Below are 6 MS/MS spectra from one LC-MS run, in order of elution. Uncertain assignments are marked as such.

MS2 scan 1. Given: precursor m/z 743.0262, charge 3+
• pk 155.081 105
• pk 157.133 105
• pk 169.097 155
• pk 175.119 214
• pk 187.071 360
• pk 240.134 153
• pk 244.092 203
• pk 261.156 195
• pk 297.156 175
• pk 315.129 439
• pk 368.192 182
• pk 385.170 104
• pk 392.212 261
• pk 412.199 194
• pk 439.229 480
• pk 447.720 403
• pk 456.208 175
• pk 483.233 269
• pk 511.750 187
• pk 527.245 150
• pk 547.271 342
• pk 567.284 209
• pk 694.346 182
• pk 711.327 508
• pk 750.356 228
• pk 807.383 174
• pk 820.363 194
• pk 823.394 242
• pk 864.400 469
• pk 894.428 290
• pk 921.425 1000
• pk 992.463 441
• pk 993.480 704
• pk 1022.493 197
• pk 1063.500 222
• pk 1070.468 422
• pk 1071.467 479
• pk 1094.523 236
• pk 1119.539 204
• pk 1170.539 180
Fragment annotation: 921.425: y11; 439.229: b6; 864.400: y10; 992.463: y12; 547.271: y6-NH3; 392.212: y4; 750.356: y8; 1063.500: y13; 567.284: b8; 244.092: GGE internal; 1022.493: b13; 368.192: b5; 297.156: b4; 456.208: P(ox)AAEA internal; 807.383: y9; 240.134: AAP internal; 527.245: P(ox)AAEAA internal; 385.170: P(ox)AAE internal
Proposed peptide: GAAPAAGAAP(ox)AAEAAAAGGGGETASSAK
ID confidence: 35%
Runners-up: none of these (confidence 65%)

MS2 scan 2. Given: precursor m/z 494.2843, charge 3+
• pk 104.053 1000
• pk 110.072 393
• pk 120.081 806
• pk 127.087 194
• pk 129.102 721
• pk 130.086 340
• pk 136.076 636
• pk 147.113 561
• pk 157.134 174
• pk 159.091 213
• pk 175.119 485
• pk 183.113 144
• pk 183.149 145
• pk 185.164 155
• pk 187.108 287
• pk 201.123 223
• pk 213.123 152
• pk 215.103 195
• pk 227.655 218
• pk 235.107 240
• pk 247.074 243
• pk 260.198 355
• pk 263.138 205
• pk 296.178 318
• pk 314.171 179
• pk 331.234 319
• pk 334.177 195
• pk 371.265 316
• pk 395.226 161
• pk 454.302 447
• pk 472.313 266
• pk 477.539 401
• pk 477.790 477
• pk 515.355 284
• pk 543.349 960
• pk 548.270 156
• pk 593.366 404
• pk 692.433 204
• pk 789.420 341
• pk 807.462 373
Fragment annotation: 104.053: immonium M; 543.349: b5; 129.102: y1-H2O; 136.076: immonium Y; 147.113: y1; 454.302: b4-H2O; 593.366: y5; 807.462: y7; 260.198: y2; 789.420: b7; 130.086: y1-NH3; 331.234: y3; 371.265: b3; 187.108: DV-CO internal; 515.355: a5; 472.313: b4; 247.074: MD internal; 235.107: YA internal; 201.123: TV internal; 227.655: b4-H2O 2+; 263.138: VY internal; 692.433: y6; 334.177: VYA internal; 215.103: DV internal; 314.171: DVV internal; 395.226: y7-H2O 2+; 183.113: TV-H2O internal
Proposed peptide: K(me3)TVTAMDVVYALK
ID confidence: 80%
Runners-up: none of these (confidence 20%)

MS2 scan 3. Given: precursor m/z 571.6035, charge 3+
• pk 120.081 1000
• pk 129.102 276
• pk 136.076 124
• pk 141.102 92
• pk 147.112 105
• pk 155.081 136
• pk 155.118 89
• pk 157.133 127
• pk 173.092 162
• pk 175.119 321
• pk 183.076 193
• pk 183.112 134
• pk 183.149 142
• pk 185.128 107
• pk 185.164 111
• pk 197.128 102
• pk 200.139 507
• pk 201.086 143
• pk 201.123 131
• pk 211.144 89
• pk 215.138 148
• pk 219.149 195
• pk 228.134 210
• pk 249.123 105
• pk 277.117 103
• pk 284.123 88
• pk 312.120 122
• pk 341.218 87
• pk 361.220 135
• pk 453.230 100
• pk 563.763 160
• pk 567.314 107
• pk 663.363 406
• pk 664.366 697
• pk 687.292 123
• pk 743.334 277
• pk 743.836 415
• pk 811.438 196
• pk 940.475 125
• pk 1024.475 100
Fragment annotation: 200.139: a2; 743.836: y13 2+ isotope; 175.119: y1; 743.334: y13 2+; 228.134: b2; 563.763: y10 2+; 361.220: y3; 341.218: b3
Proposed peptide: NILMDLEPGTMDSVR with a sodium ion in place of a proton (+21.982 Da) (unlocalised)
ID confidence: 30%
Runners-up: none of these (confidence 70%)

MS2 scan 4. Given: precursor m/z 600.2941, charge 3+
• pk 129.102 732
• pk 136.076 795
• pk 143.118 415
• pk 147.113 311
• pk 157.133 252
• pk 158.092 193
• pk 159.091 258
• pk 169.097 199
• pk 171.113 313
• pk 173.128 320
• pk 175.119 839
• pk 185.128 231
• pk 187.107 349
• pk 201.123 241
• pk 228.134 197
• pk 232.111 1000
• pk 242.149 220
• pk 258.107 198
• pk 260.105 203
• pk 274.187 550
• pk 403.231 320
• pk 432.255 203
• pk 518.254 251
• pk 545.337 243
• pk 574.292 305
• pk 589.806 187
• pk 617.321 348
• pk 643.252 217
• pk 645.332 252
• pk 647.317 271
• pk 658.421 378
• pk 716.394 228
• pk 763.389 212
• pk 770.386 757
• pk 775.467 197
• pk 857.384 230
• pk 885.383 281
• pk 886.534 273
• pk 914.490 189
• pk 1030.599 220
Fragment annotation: 232.111: a2; 175.119: y1; 770.386: y13 2+; 274.187: y2; 617.321: y5; 403.231: y3; 173.128: TV-CO internal; 885.383: b7; 647.317: y11 2+; 518.254: y4; 201.123: TV internal; 857.384: a7; 716.394: y6; 260.105: b2; 158.092: y1-NH3; 914.490: y8; 589.806: y10 2+
Proposed peptide: C(cam)VFVDLEPTVVDEVR and a sodium ion in place of a proton (+21.982 Da), position not fixed by the fragments
ID confidence: 90%

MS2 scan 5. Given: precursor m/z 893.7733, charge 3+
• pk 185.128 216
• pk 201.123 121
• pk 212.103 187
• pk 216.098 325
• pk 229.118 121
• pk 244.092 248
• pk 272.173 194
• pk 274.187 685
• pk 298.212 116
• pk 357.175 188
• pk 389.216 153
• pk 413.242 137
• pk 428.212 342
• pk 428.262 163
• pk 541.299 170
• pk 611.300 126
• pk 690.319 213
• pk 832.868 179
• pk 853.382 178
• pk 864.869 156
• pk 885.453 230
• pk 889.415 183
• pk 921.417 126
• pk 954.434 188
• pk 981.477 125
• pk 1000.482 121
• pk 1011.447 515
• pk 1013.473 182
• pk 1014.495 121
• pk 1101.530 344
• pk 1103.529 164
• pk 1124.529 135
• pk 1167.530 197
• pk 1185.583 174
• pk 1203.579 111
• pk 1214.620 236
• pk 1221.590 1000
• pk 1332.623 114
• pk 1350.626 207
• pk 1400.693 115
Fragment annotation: 1221.590: y10; 274.187: y2; 1011.447: y8; 216.098: b2; 690.319: y5; 1350.626: y11; 954.434: y7; 853.382: y6; 389.216: y3; 1124.529: y9; 611.300: y10 2+; 1014.495: b10; 201.123: SI internal; 229.118: LD internal; 1332.623: y11-H2O; 1203.579: y10-H2O
Proposed peptide: NTELDTGLGLDSIEPLGTYWDDVR
ID confidence: 90%
Molecular formula: C117H179N29O43 | Theoretical neutral mass: 2678.2712 Da | Bond coverage: 11 of 23 | Order taken from the database: N1-T2, E3-L10, D11-I13, W20-D21, V23-R24

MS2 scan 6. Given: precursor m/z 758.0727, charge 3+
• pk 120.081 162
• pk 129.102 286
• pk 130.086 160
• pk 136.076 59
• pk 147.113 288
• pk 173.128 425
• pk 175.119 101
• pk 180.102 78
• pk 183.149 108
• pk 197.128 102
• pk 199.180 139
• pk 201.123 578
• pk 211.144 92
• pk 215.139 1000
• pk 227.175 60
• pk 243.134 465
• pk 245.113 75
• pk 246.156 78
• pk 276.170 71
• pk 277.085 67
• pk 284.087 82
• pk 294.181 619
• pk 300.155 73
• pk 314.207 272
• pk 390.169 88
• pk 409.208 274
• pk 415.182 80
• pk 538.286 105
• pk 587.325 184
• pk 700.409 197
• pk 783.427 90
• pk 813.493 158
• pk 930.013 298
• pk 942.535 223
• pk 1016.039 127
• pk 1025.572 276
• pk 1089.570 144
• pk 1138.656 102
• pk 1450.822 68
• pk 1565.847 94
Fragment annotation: no assignments
Proposed peptide: no reliable match

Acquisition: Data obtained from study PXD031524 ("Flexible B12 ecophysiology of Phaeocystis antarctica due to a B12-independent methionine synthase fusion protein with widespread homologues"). The origin of the sample is Phaeocystis antarctica. Digestion of the proteins employed trypsin. MS instrument: Q Exactive.